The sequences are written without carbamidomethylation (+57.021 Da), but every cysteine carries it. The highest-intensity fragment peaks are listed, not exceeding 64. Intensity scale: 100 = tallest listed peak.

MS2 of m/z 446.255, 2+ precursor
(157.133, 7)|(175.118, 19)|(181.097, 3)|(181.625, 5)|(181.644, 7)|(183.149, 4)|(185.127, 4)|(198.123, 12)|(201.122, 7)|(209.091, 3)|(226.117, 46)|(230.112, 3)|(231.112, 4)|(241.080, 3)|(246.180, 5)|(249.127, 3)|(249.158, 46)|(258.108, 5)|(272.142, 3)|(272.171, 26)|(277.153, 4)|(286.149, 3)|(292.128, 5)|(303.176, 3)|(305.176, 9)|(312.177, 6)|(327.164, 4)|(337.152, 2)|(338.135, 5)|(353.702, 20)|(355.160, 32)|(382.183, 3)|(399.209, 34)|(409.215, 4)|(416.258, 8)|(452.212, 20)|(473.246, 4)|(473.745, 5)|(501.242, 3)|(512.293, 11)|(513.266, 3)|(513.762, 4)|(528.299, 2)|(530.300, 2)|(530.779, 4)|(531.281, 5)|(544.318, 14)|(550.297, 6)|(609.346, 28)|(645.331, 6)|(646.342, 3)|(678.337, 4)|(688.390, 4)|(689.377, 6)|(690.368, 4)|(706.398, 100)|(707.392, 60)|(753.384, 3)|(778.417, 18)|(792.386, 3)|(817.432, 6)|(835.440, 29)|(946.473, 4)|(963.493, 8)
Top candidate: LAYQIQR (95%)
Share of listed intensity explained: 11%
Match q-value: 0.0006
Measured neutral mass: 890.495 Da
Residues whose order the peaks leave open: none
Fragment matches: 157.133 is a2; 175.118 is y1; 185.127 is b2; 286.149 is y2-NH3; 303.176 is y2; 416.258 is y3; 544.318 is y4; 778.417 is y6

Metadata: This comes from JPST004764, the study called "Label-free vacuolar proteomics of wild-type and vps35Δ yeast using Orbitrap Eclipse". The material is from Saccharomyces cerevisiae. Vacuole isolation from stationary-phase cells; digestion with the Preomics iST kit; label-free DDA on an Orbitrap Eclipse with FAIMS (-45/-65 V); Proteome Discoverer search against UniProt yeast, 1% FDR. The sample: strain: BY4741; material: isolated vacuoles; genotype: wild type; time: stationary phase. Enzyme: trypsin. Acquired on Orbitrap Eclipse with HCD.